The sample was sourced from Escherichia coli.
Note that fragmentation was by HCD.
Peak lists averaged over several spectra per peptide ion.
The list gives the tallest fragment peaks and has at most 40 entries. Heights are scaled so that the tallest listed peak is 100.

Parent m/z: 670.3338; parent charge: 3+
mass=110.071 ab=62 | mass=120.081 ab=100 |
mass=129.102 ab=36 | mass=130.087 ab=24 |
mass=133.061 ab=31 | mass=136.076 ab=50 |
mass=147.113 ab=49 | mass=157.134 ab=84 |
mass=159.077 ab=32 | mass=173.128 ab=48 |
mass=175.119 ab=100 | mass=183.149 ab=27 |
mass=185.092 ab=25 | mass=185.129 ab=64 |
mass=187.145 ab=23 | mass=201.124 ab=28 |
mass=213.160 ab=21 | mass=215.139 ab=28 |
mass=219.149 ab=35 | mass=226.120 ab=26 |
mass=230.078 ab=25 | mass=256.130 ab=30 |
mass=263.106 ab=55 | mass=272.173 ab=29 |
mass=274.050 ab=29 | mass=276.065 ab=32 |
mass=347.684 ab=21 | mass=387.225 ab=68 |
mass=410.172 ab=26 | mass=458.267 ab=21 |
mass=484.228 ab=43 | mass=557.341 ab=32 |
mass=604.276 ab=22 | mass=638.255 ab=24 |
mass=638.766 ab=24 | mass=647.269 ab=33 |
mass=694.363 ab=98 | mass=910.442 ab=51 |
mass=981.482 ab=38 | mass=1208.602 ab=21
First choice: ALAGNM(+15.99)NINLASEPIGHDR (0.90)
Mods: oxidation on M6; Elemental formula: C83H137N27O29S; Matched intensity: 36%; Bond coverage: 7 of 18; Protein: Aconitate hydratase A (acnA, P25516); Residues: 559-577; Residues whose order the peaks leave open: A1-L2, A3-I8, N9-L10, S12-E13, P14-I15, G16-D18
Interpreted peaks: 110.07 = imm(H), 157.13 = a2, 175.12 = y1, 185.13 = b2, 347.68 = y6 2+, 484.23 = y4, 694.36 = y6, 910.44 = y8, 981.48 = y9, 1208.60 = y11